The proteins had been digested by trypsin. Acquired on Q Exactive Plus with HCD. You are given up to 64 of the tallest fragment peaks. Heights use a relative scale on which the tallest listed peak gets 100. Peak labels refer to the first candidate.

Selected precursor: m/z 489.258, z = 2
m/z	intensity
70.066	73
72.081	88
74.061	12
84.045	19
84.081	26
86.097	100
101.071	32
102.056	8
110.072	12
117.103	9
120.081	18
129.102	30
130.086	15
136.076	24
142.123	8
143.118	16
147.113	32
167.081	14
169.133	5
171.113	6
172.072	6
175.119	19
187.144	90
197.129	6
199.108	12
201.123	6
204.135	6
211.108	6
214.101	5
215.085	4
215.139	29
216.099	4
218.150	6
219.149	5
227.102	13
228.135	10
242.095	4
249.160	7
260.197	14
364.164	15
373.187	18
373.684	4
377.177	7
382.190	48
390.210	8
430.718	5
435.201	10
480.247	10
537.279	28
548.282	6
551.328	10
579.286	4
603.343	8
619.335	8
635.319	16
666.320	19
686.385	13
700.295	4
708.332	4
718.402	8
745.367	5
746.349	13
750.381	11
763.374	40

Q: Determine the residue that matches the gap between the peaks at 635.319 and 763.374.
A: They sit 128.055 apart, and that matches glutamine (Q) (residue mass 128.059).

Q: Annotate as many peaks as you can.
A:
mz,ion
147.11,y1 +K
204.14,y2 +G
364.16,y3 +C(+57.02)
435.20,y4 +A
548.28,y5 +L
635.32,y6 +S
763.37,y7 +Q
382.19,y7++
215.14,b2 +TL
129.10,y1-H2O
130.09,y1-NH3
745.37,y7-H2O
746.35,y7-NH3
373.19,y7-H2O++
197.13,b2-H2O
74.06,a1
187.14,a2
480.25,precursor-H2O++
201.12,int(SL)
216.10,int(QS)
84.05,imm. Q-NH3
84.08,imm. K-NH3
86.10,imm. L/I
101.07,imm. Q

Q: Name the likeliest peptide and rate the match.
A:
* TLQSLAC(+57.02)GK (0.99)

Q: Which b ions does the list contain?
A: b2.

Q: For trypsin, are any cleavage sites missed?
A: The peptide contains none.

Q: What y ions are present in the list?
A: y1, y2, y3, y4, y5, y6 and y7.

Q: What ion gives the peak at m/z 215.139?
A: The ion observed at m/z 215.139 is b2. It represents the first 2 residues (TL), charge 1+.